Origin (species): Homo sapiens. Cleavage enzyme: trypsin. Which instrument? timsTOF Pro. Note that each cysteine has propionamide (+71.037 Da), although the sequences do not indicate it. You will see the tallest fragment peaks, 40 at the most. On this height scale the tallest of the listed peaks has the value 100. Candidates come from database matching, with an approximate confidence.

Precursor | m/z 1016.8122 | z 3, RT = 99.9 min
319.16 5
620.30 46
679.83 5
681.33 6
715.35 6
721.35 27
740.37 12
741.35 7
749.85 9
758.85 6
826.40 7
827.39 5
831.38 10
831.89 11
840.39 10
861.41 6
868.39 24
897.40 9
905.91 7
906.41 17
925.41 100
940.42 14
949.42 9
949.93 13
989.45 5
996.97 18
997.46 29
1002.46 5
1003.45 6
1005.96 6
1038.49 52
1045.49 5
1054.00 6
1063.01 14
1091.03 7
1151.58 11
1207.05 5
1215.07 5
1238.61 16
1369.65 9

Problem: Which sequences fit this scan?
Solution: GVFHGIEN[+0.9840]FINEASYMSILGM[+15.9949]TPGFGDK
ID confidence: 0.85
Could also be: GVFHGIENFIN[+0.9840]EASYMSILGM[+15.9949]TPGFGDK 0.05

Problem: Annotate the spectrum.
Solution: y3 319.16, y6 620.30, b12²⁺ 679.83, b13²⁺ 715.35, y7 721.35, b7 740.37, b14-H2O²⁺ 749.85, b14²⁺ 758.85, b15-H2O²⁺ 831.38, b15-NH3²⁺ 831.89, b15²⁺ 840.39, y9-CH4SO 861.41, y8 868.39, b16-NH3²⁺ 897.40, b16²⁺ 905.91, y9 925.41, b17-H2O²⁺ 940.42, b17²⁺ 949.42, b17²⁺ M+1 949.93, b18-H2O²⁺ 996.97, b18-NH3²⁺ 997.46, b9 1002.46, b18²⁺ 1005.96, y10 1038.49, b19-NH3²⁺ 1054.00, b20²⁺ 1091.03, y11 1151.58, b22²⁺ 1215.07, y12 1238.61, y13 1369.65